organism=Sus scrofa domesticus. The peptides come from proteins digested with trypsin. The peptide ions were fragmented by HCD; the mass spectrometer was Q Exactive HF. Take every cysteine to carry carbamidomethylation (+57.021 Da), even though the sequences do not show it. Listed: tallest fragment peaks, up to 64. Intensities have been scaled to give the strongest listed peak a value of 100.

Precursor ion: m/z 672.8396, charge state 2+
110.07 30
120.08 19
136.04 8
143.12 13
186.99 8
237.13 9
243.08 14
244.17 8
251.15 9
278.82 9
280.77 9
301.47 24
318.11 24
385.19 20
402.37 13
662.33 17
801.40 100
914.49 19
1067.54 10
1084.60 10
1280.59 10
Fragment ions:
801.40 → y8
914.49 → y9 +I
1084.60 → y11 +GI
318.11 → b3 +EMG
1067.54 → y11-NH3
243.08 → b2-H2O
Rank 1: EMGIIPSWGGAAR (0.90)
Calculated mass: 1343.6656 Da; Precursor mass error: -0.7 ppm; Intensity explained: 46%; From protein: Ethylmalonyl-CoA decarboxylase (ECHDC1, A0A4X1UC77); Residues: 185-197; Organism: Sus scrofa; Measured neutral mass: 1343.665 Da; Residues the ladder does not order: E1-M2, P6-R13